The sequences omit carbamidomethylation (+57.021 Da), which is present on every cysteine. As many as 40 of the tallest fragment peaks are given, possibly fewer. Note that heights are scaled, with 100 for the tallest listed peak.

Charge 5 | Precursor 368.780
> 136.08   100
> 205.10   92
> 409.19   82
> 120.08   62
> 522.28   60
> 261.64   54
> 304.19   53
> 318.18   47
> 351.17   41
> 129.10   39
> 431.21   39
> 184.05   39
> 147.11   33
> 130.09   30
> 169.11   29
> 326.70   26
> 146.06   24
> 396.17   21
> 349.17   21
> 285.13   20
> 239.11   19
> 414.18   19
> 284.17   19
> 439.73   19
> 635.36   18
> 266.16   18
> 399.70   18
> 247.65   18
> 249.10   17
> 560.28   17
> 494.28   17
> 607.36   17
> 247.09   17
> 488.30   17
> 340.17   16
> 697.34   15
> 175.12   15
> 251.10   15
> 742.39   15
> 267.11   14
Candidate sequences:
#1 HRDILQDYTHEFHK with an M+1 precursor - low, 45%
#2 HRDILQ[Deamidated]DYTHEFHK - low, 45%
The extra dalton could be deamidation or an isotope peak.
Annotation for the first candidate: 136.08 (immonium Y), 205.10 (b3(2+)), 409.19 (b3), 120.08 (immonium F), 522.28 (b4), 261.64 (b4(2+)), 318.18 (b5(2+)), 129.10 (y1-H2O), 431.21 (b7-NH3(2+)), 147.11 (y1), 130.09 (y1-NH3), 396.17 (internal HEF-H2O), 349.17 (y5(2+)), 285.13 (internal FH), 239.11 (internal TH), 414.18 (internal HEF), 284.17 (y2), 439.73 (b7(2+)), 635.36 (b5), 266.16 (y2-H2O), 399.70 (y6(2+)), 249.10 (internal HE-H2O), 560.28 (y4), 494.28 (a4), 340.17 (y5-H2O(2+)), 697.34 (y5), 267.11 (internal HE)

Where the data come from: The sample derives from Homo sapiens. Recorded for this sample: run type: fraction series; strain: HEK293; material: cells; dose: 250 µg peptide; fraction: 06. The digesting enzyme was trypsin. Which fragmentation method? HCD.